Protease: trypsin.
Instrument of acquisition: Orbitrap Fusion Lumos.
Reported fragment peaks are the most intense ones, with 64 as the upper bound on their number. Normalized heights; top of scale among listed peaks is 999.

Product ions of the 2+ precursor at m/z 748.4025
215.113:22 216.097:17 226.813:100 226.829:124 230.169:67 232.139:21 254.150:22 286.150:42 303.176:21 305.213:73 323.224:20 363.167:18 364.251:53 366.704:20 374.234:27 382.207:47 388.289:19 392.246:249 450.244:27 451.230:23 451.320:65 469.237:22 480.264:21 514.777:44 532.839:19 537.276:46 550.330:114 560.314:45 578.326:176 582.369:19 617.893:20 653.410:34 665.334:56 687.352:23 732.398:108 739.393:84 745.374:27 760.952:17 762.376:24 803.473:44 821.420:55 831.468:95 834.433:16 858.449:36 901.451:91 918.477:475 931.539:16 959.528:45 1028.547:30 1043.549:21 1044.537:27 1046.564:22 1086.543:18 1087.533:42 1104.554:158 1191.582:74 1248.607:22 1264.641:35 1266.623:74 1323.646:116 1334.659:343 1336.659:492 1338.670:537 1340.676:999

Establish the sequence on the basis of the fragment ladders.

The precursor appears at m/z 748.4025 with charge 2+; its neutral mass is 1494.790 Da.

The y-ion series, read from the C-terminus, with a start of 19.018 (water plus a proton):
y2 232.139: +213.121 = possibly G + R, or N + V
y3 303.176: +71.037 = A
y4 450.244: +147.068 = F
y5 537.276: +87.032 = S
y6 665.334: +128.058 = Q
y? 821.420: +156.086 = possibly R, or G + V
y? 918.477: +97.057 = P
y? 1104.554: +186.077 = W
What is left from the last y ion to MH+: 391.24 = S with the terminal +304.21

We read the b series from the N-terminus, starting from a proton (1.007):
b1 392.246: +391.239 = S with the terminal +304.21
b2 578.326: +186.080 = W
b4 732.398: +154.072 = possibly G + P
b5 831.468: +99.070 = V
b6 959.528: +128.060 = Q
b7 1046.564: +87.036 = S

Joining the ladders at b 732.398 and y 821.420: 57.01 = G

So far the sequence reads (+304.21)-SWPGVQSFA(213.121 Da), with masses in place of the unread parts.

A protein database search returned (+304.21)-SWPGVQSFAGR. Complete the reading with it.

- GR: calculated 213.123, observed 213.121
Peptide mass: 1494.790 Da (calculated).

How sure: very strong
Annotation: 215.113 y_2-NH3+; 232.139 y_2+; 254.150 internal PGV; 286.150 y_3-NH3+; 303.176 y_3+; 305.213 cleaved tag; 363.167 internal QSF; 364.251 a_1+; 382.207 internal PGVQ; 392.246 b_1+; 450.244 y_4+; 451.230 y_9-NH3++; 469.237 internal PGVQS; 537.276 y_5+; 550.330 a_2+; 560.314 b_2-H2O+; 578.326 b_2+; 665.334 y_6+; 732.398 b_4+; 739.393 p-H2O++; 803.473 a_5+; 821.420 y_8+; 831.468 b_5+; 901.451 y_9-NH3+; 918.477 y_9+; 959.528 b_6+; 1028.547 b_7-H2O+; 1046.564 b_7+; 1086.543 y_10-H2O+; 1087.533 y_10-NH3+; 1104.554 y_10+